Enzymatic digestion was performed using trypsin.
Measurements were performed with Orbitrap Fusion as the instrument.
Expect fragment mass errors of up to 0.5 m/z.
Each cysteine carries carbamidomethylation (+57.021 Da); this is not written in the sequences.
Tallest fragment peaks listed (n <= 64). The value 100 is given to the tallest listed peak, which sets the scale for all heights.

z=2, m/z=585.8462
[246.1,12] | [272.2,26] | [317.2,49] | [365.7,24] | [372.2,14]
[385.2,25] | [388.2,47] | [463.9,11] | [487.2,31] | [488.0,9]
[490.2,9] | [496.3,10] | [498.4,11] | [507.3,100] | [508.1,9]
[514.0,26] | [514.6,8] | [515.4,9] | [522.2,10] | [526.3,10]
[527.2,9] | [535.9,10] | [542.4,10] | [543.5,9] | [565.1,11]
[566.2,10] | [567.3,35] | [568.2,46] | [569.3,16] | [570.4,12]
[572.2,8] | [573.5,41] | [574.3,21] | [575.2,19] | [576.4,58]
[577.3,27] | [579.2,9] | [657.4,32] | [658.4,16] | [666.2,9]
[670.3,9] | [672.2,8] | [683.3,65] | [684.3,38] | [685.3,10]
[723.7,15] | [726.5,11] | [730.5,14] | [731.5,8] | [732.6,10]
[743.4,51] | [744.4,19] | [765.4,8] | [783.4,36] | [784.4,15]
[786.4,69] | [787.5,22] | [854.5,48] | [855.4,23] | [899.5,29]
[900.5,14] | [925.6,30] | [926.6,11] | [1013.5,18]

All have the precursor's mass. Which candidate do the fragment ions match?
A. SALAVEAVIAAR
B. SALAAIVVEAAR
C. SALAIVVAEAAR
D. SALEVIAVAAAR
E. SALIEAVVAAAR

Chosen: E (SALIEAVVAAAR). Match counts for b and y ions: 7 for A, 8 for B, 7 for C, 11 for D and 15 for E.

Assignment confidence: confident, 99%
Fragment assignments: 246.1 [y2], 317.2 [y3], 388.2 [y4], 487.2 [y5], 657.4 [y7], 786.4 [y8], 899.5 [y9], 542.4 [y11^2], 272.2 [b3], 385.2 [b4], 783.4 [b8], 854.5 [b9], 925.6 [b10], 496.3 [b5-H2O], 567.3 [b6-H2O], 765.4 [b8-H2O], 658.4 [y7+i], 784.4 [b8+i], 787.5 [y8+i], 855.4 [b9+i], 900.5 [y9+i], 926.6 [b10+i]